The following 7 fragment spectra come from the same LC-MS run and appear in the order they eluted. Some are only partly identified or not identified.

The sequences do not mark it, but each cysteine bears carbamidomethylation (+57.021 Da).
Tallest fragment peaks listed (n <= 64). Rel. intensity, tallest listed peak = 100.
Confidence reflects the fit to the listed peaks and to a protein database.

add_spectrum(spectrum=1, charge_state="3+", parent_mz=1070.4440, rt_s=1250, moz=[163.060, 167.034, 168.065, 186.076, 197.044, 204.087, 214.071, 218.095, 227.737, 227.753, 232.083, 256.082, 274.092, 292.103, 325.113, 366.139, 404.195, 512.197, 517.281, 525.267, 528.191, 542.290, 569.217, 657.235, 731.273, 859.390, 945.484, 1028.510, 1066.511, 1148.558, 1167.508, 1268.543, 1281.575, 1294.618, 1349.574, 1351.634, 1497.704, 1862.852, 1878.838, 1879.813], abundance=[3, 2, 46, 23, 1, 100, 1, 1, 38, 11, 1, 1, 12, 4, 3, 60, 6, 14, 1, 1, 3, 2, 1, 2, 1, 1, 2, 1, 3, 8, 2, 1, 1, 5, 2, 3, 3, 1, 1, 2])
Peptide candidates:
1. GGN[Glycan:HexNAc5Hex5Fuc1NeuAc1]VTLPCK isolated at M+1 [0.90]
Calculated monoisotopic mass: 3207.2893 Da
Matched intensity: 79%
Marked peaks:
ox HexNAc-2H2O 168.07
ox HexNAc-H2O 186.08
ox HexNAc 204.09
ox NeuAc-H2O 274.09
ox NeuAc 292.10
ox HexHexNAc 366.14
y3 404.20
ox HexHexNAcFuc 512.20
y4 517.28
b6-NH3 525.27
ox Hex2HexNAc 528.19
b6 542.29
ox HexHexNAcNeuAc 657.24
Y0 945.48
Y1 1148.56
Y1+Fuc 1294.62
Y2 1351.63
Y2+Fuc 1497.70

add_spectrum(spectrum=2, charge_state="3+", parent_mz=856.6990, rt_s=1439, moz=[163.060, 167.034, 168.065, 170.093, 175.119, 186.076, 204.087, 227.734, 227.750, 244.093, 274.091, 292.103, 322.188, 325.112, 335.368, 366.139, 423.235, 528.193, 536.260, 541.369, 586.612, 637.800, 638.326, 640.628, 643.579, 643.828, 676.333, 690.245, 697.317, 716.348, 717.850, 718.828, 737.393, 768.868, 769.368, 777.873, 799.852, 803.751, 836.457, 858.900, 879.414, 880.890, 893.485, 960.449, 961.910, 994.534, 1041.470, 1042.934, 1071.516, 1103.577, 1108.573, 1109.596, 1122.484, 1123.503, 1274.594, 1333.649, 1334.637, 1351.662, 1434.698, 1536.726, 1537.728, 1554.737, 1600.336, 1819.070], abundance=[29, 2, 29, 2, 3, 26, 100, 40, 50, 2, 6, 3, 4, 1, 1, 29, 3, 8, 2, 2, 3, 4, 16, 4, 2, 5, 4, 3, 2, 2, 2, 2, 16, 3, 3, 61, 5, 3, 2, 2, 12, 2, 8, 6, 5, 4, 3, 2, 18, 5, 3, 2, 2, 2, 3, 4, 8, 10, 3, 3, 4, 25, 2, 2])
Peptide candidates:
1. ENNTGVVSQTFR carrying about 1216 Da of N-glycan of unsettled composition [0.90]
Marked peaks:
ox HexNAc-2H2O 168.07
y1 175.12
ox HexNAc-H2O 186.08
ox HexNAc 204.09
b2 244.09
y2 322.19
ox HexHexNAc 366.14
y3 423.24
ox Hex2HexNAc 528.19
Y2^3 586.61
y5 638.33
Y3^3 640.63
Y0^2 676.33
b7-NH3 697.32
y6 737.39
Y1^2 777.87
y7 836.46
Y2^2 879.41
y8 893.49
y9 994.53
Y4^2 1041.47
y10 1108.57
Y5^2 1122.48
Y0 1351.66
Y1 1554.74

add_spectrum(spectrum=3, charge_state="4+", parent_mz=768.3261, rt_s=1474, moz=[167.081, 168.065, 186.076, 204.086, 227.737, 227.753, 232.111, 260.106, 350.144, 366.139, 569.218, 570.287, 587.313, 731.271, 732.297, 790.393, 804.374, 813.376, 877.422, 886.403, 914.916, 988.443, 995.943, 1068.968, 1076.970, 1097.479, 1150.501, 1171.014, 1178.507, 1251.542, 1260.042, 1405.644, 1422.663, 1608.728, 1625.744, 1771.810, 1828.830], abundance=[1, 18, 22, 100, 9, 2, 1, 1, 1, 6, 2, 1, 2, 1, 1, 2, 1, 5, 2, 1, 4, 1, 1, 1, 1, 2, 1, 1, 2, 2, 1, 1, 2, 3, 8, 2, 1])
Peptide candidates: unassigned

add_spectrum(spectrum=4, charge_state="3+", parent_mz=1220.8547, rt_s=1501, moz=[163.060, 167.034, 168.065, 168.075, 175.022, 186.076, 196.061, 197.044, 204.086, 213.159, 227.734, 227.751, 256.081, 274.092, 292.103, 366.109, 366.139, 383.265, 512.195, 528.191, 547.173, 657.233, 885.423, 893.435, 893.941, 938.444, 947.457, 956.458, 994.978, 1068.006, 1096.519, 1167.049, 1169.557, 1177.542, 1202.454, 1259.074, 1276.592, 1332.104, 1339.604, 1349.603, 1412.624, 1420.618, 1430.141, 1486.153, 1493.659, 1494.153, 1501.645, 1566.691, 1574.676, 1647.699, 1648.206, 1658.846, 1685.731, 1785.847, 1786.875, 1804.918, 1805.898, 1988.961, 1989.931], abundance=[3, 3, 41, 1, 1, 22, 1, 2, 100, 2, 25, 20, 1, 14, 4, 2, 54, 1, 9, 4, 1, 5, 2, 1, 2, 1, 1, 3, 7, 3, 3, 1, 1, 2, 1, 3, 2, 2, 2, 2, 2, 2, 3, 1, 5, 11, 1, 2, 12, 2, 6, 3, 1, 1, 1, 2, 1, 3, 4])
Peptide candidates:
1. YANDSVYANWMVSPSAAKLMDTFDS plus an N-glycan near 876 Da; its composition is open, taking the precursor as the M+1 isotope peak [0.90]
Marked peaks:
ox HexNAc-2H2O 168.07
ox HexNAc-H2O 186.08
ox HexNAc 204.09
ox HexHexNAc 366.14
ox HexHexNAcFuc 512.20
ox Hex2HexNAc 528.19
b24^2 1339.60
Y1^2 1493.66
Y1^2 iso1 1494.15
b13 1501.65
Y1+Fuc^2 1566.69
b15 1685.73

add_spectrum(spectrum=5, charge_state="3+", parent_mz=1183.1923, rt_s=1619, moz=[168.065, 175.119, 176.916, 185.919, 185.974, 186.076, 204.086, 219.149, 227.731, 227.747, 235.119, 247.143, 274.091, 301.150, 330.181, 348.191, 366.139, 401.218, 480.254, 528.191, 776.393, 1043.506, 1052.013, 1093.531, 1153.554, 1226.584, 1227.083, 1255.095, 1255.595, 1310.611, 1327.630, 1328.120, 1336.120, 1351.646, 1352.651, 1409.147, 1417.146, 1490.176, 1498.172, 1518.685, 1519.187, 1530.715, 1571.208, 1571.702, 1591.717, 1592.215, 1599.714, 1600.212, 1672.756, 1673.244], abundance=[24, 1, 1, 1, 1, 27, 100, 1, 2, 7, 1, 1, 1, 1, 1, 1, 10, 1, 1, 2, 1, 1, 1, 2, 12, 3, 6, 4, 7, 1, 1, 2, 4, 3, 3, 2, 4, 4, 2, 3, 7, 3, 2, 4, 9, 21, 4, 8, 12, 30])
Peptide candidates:
1. VFTAQTQPHEEQLN[Glycan:HexNAc4Hex3Fuc1]GTFR [0.90]
Calculated monoisotopic mass: 3546.5520 Da
Precursor error: +0.9 ppm
Matched intensity: 63%
Marked peaks:
ox HexNAc-2H2O 168.07
y1 175.12
ox HexNAc-H2O 186.08
ox HexNAc 204.09
a2 219.15
internal PH 235.12
b2 247.14
internal TAQ 301.15
b3-H2O 330.18
b3 348.19
ox HexHexNAc 366.14
b4-H2O 401.22
y4 480.25
ox Hex2HexNAc 528.19
b7 776.39
Y0^2 1052.01
y9 1093.53
Y1^2 1153.55
Y1+Fuc^2 1226.58
Y1+Fuc^2 iso1 1227.08
Y2^2 1255.10
Y2^2 iso1 1255.60
y11-NH3 1310.61
y11 1327.63
Y2+Fuc^2 1328.12
Y3^2 1336.12
Y4^2 1417.15
Y5^2 1498.17

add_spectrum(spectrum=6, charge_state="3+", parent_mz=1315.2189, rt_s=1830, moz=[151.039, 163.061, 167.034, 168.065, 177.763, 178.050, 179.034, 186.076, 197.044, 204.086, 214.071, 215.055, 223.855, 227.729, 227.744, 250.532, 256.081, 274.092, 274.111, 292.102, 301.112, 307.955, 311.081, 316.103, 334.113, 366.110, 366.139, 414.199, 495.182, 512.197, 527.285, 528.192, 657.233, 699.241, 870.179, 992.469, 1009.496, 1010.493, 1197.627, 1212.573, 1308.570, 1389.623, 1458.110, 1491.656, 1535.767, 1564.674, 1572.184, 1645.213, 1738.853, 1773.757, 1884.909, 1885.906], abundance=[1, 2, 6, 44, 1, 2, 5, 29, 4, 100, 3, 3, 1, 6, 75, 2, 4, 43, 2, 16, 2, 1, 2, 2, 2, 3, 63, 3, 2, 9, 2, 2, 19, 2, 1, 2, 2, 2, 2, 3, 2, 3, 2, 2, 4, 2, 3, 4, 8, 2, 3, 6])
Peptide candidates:
1. DGQLLPSSNYSNIK, glycosylated (about 2408 Da of glycan, composition uncertain) [0.90]
Marked peaks:
ox HexNAc-2H2O 168.07
ox HexNAc-H2O 186.08
ox HexNAc 204.09
ox NeuAc-H2O 274.09
ox NeuAc 292.10
b3 301.11
ox HexHexNAc 366.14
b4 414.20
b5 527.29
ox Hex2HexNAc 528.19
ox HexHexNAcNeuAc 657.23
y9-NH3 992.47
y9 1009.50
y9 iso1 1010.49
Y0 1535.77
Y1 1738.85

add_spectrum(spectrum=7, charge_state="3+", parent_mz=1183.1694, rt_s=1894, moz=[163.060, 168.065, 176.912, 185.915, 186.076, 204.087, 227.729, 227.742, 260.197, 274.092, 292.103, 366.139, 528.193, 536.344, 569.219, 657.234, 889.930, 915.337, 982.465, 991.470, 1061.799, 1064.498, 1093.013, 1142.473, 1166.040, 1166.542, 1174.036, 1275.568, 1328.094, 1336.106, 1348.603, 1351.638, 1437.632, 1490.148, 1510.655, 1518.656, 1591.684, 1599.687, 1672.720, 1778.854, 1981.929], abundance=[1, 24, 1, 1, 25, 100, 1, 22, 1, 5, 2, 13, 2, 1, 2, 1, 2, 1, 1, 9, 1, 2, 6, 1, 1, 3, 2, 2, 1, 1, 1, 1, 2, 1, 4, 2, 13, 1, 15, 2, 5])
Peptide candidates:
1. WSCDHTQNITYLLK, glycosylated (about 1769 Da of glycan, composition uncertain) [0.90]
Marked peaks:
ox HexNAc-2H2O 168.07
ox HexNAc-H2O 186.08
ox HexNAc 204.09
y2 260.20
ox HexHexNAc 366.14
ox Hex2HexNAc 528.19
y4 536.34
Y0^2 889.93
b7 915.34
Y1^2 991.47
Y1+Fuc^2 1064.50
Y2^2 1093.01
b9 1142.47
Y2+Fuc^2 1166.04
Y2+Fuc^2 iso1 1166.54
Y3^2 1174.04
Y5^2 1336.11
Y0 1778.85
Y1 1981.93

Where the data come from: Peptides were produced with trypsin as the protease. Fragmentation | HCD.